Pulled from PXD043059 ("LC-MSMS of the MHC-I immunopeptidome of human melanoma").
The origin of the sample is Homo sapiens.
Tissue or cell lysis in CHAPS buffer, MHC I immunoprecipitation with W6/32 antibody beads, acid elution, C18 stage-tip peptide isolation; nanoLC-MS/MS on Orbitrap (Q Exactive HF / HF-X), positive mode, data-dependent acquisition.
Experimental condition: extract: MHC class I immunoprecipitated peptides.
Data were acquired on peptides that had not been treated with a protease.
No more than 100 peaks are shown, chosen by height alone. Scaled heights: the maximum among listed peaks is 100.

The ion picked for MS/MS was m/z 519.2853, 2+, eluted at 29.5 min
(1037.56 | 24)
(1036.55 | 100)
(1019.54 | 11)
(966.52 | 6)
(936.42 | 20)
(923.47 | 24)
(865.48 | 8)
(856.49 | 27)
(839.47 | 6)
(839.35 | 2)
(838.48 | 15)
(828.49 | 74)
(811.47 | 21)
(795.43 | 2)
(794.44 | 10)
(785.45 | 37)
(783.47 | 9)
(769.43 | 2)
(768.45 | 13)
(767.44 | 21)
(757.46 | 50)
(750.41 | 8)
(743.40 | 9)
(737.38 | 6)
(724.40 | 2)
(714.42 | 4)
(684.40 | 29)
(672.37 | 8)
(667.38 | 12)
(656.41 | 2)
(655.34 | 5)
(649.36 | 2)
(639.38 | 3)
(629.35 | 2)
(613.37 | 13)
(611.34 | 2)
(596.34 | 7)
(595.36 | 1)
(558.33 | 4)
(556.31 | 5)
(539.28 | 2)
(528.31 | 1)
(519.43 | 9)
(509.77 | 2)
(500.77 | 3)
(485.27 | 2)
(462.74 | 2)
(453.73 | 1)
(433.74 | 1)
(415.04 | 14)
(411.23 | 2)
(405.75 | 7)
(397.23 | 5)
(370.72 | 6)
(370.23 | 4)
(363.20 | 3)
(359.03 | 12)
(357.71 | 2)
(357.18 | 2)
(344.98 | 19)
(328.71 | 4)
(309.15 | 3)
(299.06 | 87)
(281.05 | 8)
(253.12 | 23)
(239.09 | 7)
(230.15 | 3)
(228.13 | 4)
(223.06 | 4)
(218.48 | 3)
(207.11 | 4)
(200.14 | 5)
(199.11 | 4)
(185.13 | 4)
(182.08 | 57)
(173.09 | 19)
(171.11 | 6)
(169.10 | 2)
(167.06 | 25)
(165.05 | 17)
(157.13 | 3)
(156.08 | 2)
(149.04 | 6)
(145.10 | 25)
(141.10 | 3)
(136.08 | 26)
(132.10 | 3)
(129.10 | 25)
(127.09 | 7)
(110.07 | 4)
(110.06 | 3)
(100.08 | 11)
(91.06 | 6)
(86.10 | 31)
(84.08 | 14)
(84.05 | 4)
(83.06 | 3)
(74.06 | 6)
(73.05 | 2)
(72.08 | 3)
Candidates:
  ATKKENLAY 99%
PTMs: none
Elemental formula: C46H76N12O15
Calculated monoisotopic mass: 1036.5553 Da
Share of listed intensity explained: 44%
Protein match: Fanconi anemia group I protein (FANCI, Q9NVI1)
Protein positions: 138-146
Protein's organism: Homo sapiens
Measured neutral mass: 1036.556 Da
Peaks accounted for: 828.49 -> a8+, 182.08 -> y1+, 757.46 -> a7+, 785.45 -> b7+, 86.10 -> immonium L/I, 856.49 -> b8+, 136.08 -> immonium Y, 145.10 -> a2+, 1037.56 -> prec+, 253.12 -> y2+, 767.44 -> b7-H2O+, 173.09 -> b2+, 838.48 -> b8-H2O+, 84.08 -> immonium K-NH3, 768.45 -> b7-H2O+ iso1, 865.48 -> y7+, 672.37 -> b6+, 737.38 -> y6+, 839.47 -> b8-H2O+ iso1, 74.06 -> immonium T, 966.52 -> y8+, 655.34 -> b6-NH3+, 84.05 -> immonium E-H2O, 558.33 -> b5+, 485.27 -> int. KENL, 357.18 -> int. ENL